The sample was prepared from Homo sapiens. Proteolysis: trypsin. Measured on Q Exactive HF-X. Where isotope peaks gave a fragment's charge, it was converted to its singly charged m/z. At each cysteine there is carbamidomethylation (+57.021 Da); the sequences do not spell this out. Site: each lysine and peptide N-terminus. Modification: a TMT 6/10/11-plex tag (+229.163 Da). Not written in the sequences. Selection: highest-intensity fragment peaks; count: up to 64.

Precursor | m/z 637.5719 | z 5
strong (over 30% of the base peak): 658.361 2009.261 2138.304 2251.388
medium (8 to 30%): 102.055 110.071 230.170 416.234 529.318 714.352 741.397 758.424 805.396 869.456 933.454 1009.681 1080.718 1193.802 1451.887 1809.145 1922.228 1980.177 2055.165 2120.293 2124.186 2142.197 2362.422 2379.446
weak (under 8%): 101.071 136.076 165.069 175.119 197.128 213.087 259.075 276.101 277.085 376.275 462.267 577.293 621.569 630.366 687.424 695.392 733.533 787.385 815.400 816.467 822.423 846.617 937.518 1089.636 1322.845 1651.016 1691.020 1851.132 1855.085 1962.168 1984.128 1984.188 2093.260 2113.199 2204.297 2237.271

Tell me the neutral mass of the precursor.
In daltons, 3182.823, from (m/z − 1.00728) × 5.

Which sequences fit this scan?
ADLEM(+15.99)QIESLKEELAYLKK, firm, 99%

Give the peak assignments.
101.07  imm. Q
102.06  imm. E
136.08  imm. Y
230.17  tag ion
259.08  int. EM(+15.99)-H2O
276.10  int. M(+15.99)Q
277.09  int. EM(+15.99)
376.28  y1
416.23  b2
529.32  b3
630.37  a4
658.36  b4
687.42  int. ESLK
733.53  y2
741.40  b5-CH4SO
787.39  b5-H2O
805.40  b5
846.62  y3
869.46  b6-CH4SO
933.45  b6
1009.68  y4
1080.72  y5
1193.80  y6
1322.85  y7
1451.89  y8
1809.15  y9
1922.23  y10
2009.26  y11
2120.29  y12-H2O
2138.30  y12
2251.39  y13
2362.42  y14-NH3
2379.45  y14

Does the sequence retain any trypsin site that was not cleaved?
The chain stayed uncut after K11 and K18, which makes 2.

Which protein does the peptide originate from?
Keratin, type I cytoskeletal 14 (KRT14, P02533), residues 233 to 251.

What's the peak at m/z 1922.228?
The ion at m/z 1922.228 is y10, corresponding to the last 10 residues (LKEELAYLKK), charge 1+.